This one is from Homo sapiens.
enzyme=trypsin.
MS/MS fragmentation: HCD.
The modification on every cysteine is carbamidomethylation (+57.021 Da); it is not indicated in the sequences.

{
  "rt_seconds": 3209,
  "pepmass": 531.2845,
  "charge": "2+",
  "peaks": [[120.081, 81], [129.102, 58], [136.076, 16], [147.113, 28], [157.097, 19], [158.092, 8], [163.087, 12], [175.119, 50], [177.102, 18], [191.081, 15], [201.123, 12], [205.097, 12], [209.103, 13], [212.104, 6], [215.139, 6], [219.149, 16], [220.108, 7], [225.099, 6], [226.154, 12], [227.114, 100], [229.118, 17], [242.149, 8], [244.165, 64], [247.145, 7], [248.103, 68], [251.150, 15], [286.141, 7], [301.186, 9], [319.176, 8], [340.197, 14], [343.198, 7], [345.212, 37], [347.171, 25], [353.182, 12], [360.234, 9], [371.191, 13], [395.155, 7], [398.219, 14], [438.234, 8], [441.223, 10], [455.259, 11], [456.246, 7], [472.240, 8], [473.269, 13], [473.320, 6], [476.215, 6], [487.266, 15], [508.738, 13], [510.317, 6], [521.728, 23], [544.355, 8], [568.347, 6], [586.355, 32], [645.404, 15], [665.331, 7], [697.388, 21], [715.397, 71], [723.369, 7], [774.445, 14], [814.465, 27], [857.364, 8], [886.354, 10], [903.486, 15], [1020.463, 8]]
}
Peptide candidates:
1. (carb)-GFVEIQTPK	99%
PTMs: carbamylation on the N-terminus; Formula: C48H76N12O15; Theoretical neutral mass: 1060.5553 Da; Error: -0.8 ppm; Explained intensity: 56%; Cleavages seen: 7 of 8; Protein: Aspartate--tRNA ligase, cytoplasmic (DARS1, P14868); Residues: 214-222; Taxon: Homo sapiens
Ion assignments: 120.081 -> imm. F, 129.102 -> y1-H2O, 147.113 -> y1, 201.123 -> VE-CO internal, 219.149 -> FV-CO internal, 220.108 -> a2, 226.154 -> y2-H2O, 229.118 -> VE internal, 242.149 -> IQ internal, 244.165 -> y2, 247.145 -> FV internal, 248.103 -> b2, 319.176 -> a3, 343.198 -> IQT internal, 345.212 -> y3, 347.171 -> b3, 353.182 -> EIQ-H2O internal, 371.191 -> EIQ internal, 455.259 -> y4-H2O, 456.246 -> y4-NH3, 472.240 -> EIQT internal, 473.269 -> y4, 476.215 -> b4, 568.347 -> y5-H2O, 586.355 -> y5, 697.388 -> y6-H2O, 715.397 -> y6, 814.465 -> y7